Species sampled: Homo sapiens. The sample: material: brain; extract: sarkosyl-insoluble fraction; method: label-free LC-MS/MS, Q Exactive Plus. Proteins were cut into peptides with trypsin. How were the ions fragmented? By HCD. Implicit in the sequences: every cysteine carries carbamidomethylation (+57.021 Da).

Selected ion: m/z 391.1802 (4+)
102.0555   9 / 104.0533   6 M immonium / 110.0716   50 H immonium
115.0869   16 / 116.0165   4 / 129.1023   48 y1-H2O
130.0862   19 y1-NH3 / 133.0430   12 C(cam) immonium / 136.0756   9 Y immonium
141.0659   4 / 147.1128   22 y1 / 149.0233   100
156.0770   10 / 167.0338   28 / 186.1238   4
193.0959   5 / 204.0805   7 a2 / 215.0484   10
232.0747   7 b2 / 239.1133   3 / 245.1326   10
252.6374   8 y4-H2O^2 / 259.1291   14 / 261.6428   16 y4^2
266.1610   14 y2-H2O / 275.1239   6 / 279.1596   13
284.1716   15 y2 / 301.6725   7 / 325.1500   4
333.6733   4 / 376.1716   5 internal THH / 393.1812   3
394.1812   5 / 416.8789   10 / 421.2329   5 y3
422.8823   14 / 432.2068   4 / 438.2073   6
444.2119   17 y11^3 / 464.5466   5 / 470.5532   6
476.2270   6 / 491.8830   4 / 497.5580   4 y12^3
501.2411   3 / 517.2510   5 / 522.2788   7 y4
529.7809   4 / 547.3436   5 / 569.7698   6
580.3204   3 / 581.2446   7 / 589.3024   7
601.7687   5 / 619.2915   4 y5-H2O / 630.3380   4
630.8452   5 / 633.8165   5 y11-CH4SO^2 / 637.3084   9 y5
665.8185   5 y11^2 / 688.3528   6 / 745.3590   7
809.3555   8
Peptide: ACGYRGM[+15.9949]LDTHHK (99%)
Formula: C64H100N22O20S2 | Matched intensity: 43% | Bonds covered: 7 of 12 | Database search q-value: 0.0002 | From protein: Eukaryotic translation initiation factor 5 (EIF5, P55010) | Taxon: Homo sapiens | Precursor neutral mass: 1560.692 Da | Residues whose order the peaks leave open: G3-L8